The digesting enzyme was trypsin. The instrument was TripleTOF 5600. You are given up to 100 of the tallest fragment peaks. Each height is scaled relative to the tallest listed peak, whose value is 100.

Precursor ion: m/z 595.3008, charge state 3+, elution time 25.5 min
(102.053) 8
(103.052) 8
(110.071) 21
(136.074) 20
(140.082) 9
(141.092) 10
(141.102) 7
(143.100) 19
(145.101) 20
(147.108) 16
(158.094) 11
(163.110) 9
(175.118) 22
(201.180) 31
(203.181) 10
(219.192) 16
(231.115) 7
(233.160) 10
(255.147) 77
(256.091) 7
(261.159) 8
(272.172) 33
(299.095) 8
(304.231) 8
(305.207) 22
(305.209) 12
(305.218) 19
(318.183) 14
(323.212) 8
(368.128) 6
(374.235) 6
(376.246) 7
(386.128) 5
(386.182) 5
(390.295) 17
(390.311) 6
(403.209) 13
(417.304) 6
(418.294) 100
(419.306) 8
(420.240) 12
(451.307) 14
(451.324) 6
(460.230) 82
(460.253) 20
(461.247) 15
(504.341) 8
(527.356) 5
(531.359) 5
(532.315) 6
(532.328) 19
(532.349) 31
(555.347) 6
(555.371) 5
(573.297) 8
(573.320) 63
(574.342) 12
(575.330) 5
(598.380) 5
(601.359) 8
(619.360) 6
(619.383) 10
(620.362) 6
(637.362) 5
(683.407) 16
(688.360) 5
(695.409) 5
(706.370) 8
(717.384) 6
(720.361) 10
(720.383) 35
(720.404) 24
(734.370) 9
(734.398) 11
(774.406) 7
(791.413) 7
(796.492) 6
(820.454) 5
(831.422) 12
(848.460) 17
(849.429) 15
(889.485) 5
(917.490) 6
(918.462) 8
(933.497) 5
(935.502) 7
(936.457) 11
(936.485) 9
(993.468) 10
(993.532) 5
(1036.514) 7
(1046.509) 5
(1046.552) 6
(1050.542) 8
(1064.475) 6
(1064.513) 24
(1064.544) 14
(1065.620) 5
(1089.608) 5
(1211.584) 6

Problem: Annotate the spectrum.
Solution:
mz,ion
175.12,y1 +R
272.17,y2 +P
403.21,y3 +M
460.23,y4 +G
573.32,y5 +L
720.38,y6 +F
849.43,y7 +E
936.46,y8 +S
993.47,y9 +G
418.29,b1 +[+304.2054]-I
532.35,b2 +N
619.36,b3 +S
734.40,b4 +N[+0.9840]
791.41,b5 +G
1064.51,b8 +GSE
1211.58,b9 +F
158.09,y1-17
255.15,y2-17
386.18,y3-17
601.36,b3-18
717.38,b4-17
774.41,b5-17
831.42,b6-17
918.46,b7-17
1046.51,b8-18
390.30,a1
504.34,a2
1036.51,a8
261.16,internal FL
102.05,immonium E
305.21,tag ion

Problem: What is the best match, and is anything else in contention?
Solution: [+304.2054]-INSN[+0.9840]GGSEFLGMPR, probability 98%